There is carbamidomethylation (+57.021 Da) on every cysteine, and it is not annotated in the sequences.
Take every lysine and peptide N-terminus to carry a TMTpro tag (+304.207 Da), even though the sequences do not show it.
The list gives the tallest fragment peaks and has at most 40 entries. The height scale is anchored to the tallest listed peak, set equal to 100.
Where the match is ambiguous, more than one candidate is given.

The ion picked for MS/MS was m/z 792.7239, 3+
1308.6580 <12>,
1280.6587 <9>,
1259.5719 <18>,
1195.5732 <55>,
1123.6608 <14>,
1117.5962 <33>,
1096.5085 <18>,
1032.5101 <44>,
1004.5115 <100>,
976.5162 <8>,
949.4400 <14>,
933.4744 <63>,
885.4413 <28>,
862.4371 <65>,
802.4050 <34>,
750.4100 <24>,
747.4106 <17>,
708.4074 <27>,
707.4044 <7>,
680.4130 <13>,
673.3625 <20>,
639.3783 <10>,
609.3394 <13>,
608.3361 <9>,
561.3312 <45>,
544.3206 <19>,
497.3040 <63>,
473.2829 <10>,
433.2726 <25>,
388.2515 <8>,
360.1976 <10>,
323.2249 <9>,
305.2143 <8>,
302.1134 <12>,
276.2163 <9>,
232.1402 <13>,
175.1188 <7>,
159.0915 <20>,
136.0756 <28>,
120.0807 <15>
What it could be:
1) QQWDAAIYFM(+15.99)EEALQGR: very high, 99%
Chemical formula: C100[13C]7H159N25[15N]2O32S | Mass error: -1.8 ppm | Explained intensity: 78% | Cleavages seen: 16 of 16 | Protein: Dynamin-like GTPase OPA1, mitochondrial (Opa1, Q2TA68) | Location: 739-755 | Precursor neutral mass: 2375.150 Da | Stretches of unproven order: none
Fragment ions: 175.1188 (y1), 232.1402 (y2), 360.1976 (y3), 473.2829 (y4), 544.3206 (y5), 673.3625 (y6), 802.4050 (y7), 949.4400 (y8), 1096.5085 (y9), 1259.5719 (y10), 433.2726 (b1), 561.3312 (b2), 747.4106 (b3), 862.4371 (b4), 933.4744 (b5), 1004.5115 (b6), 1117.5962 (b7), 1280.6587 (b8), 885.4413 (y8-CH4SO), 1032.5101 (y9-CH4SO), 1195.5732 (y10-CH4SO), 1308.6580 (y11-CH4SO), 976.5162 (a6), 302.1134 (int(WD)), 120.0807 (F immonium), 136.0756 (Y immonium), 159.0915 (W immonium), 305.2143 (tag ion)

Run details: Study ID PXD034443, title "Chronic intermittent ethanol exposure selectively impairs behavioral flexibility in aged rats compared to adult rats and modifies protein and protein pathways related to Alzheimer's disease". This one is from Rattus norvegicus. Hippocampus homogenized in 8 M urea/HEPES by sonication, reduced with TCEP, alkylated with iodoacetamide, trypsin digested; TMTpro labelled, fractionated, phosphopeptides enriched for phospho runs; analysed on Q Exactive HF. Conditions of this sample: material: hippocampus; time: aged (70 weeks old at start); tmt mix: ethanol gavage and water gavage rats; fraction: 21. Proteolysis: trypsin. What were the spectra measured on? Q Exactive HF.